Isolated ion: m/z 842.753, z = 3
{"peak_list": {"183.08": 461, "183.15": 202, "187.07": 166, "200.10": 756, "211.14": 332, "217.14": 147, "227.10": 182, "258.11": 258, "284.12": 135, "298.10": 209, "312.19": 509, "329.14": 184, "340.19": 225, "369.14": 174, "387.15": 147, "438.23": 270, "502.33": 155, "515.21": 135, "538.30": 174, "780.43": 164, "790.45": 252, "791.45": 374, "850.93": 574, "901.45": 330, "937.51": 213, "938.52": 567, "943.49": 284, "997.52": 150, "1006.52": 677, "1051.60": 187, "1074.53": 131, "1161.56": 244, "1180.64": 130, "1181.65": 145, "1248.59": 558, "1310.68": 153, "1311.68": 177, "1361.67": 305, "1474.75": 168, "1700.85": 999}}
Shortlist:
#1 AQEGEPLTPELLSSMYYDLNKK, 0.99
Calculated mass: 2525.2360 Da | Intensity explained: 71% | Bonds covered: 12 of 21 | Species: Bacillus atrophaeus | Residues whose order the peaks leave open: A1-Q2, G4-E5, P6-L7, P9-E10, Y16-D18, L19-K22
Annotated peaks: y4 at 502.33 | y7 at 943.49 | y8 at 1074.53 | y9 at 1161.56 | y10 at 1248.59 | y11 at 1361.67 | y12 at 1474.75 | y14 at 1700.85 | y14(2+) at 850.93 | y15(2+) at 901.45 | y17(2+) at 1006.52 | b2 at 200.10 | b3 at 329.14 | b5 at 515.21 | y17-H2O(2+) at 997.52 | b2-NH3 at 183.08 | b4-NH3 at 369.14 | int(PL-CO) at 183.15 | int(EG) at 187.07 | int(PL) at 211.14 | int(EP) at 227.10 | int(QE) at 258.11 | int(GEP) at 284.12 | int(PLT) at 312.19 | int(EPL) at 340.19

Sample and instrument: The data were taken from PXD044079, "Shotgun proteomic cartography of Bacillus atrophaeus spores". The specimen is from Bacillus atrophaeus ATCC 9372. Recorded for this sample: strain: ATCC 9372; material: spores; extract: SDS-PAGE single band, trypsin digest. The enzyme used for digestion was trypsin. Instrument used: Q Exactive HF.